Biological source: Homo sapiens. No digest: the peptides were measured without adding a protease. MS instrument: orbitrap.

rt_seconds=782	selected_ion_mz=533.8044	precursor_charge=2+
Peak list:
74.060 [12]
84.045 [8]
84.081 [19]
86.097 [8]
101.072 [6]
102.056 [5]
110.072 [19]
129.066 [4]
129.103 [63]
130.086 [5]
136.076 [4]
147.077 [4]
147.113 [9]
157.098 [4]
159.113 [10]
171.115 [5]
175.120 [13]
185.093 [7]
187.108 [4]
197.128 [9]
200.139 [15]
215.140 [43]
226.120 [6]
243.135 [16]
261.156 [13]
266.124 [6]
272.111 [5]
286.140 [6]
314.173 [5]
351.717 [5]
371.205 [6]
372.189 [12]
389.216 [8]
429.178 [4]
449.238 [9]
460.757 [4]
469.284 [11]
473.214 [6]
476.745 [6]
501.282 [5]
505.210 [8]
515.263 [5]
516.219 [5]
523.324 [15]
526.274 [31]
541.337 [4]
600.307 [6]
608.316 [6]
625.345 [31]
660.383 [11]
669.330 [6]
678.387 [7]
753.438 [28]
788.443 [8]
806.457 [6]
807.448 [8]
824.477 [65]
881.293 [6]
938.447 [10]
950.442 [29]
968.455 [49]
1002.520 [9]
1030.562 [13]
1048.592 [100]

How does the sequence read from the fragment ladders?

Neutral mass 1065.594 Da (precursor m/z 533.8044, 2+).

y-ion series, C-terminus onward, starting at 19.018 (water plus a proton):
y1 147.113: +128.095 = K
y2 261.156: +114.043 = N
y3 389.216: +128.060 = Q
y4 526.274: +137.058 = H
y5 625.345: +99.071 = V
y6 753.438: +128.093 = K
y7 824.477: +71.039 = A
From the end of the y ladder to the whole peptide (MH+): 242.12 = possibly E + L/I, or K + N (order not shown)

The b ladder begins at 1.007 (a proton) and is read from the N-terminus:
b2 243.135: +242.128 = possibly E + L/I, or K + N (order not shown)
b3 314.173: +71.038 = A
b5 541.337: +227.164 = possibly K + V (order not shown)
b6 678.387: +137.050 = H
b7 806.457: +128.070 = Q
Mass difference, last b ion to MH+ minus H2O: 242.13 = possibly E + L/I, or K + N (order not shown)

Putting the steps together: <gap 242.128>AKVHQNK. This is not a full sequence.

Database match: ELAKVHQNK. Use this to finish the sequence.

242.128 = EL (calculated 242.127)
Peptide mass: 1065.593 Da (calculated).

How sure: secure, 99%
Peak assignments:
m/z 84.045: Imm-E-H2O
m/z 84.081: Imm-K-NH3
m/z 86.097: Imm-L/I
m/z 101.072: Imm-Q
m/z 102.056: a(1)
m/z 110.072: Imm-H
m/z 129.103: y(1)-H2O
m/z 130.086: y(1)-NH3
m/z 147.113: y(1)
m/z 200.139: int AK
m/z 215.140: a(2)
m/z 243.135: b(2)
m/z 261.156: y(2)
m/z 266.124: int HQ
m/z 314.173: b(3)
m/z 371.205: y(3)-H2O
m/z 372.189: y(3)-NH3
m/z 389.216: y(3)
m/z 460.757: b(8) 2+
m/z 469.284: y(8) 2+
m/z 523.324: b(5)-H2O
m/z 526.274: y(4)
m/z 541.337: b(5)
m/z 608.316: y(5)-NH3
m/z 625.345: y(5)
m/z 660.383: b(6)-H2O
m/z 678.387: b(6)
m/z 753.438: y(6)
m/z 788.443: b(7)-H2O
m/z 806.457: b(7)
m/z 807.448: y(7)-NH3
m/z 824.477: y(7)